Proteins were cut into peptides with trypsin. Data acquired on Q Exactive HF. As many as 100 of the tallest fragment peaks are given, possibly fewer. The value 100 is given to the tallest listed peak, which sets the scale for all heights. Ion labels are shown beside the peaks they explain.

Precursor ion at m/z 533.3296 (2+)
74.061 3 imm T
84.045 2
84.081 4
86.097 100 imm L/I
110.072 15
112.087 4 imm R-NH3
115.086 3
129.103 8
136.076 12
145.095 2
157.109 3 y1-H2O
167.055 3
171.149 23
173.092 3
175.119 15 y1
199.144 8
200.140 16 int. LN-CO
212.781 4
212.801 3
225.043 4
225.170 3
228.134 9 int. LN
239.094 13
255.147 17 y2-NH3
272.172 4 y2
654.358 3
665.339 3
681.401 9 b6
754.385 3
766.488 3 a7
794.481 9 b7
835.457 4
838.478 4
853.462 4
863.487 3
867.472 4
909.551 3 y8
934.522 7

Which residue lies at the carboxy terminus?
Arginine (R)

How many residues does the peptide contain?
9 amino acid residues.

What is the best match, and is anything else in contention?
RLNTPVIPR
Conf.: 0.98

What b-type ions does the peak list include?
b6 and b7.

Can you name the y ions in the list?
y1, y2 and y8.

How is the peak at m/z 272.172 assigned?
The peak at m/z 272.172 belongs to y2, i.e. the last 2 residues (PR), charge 1+.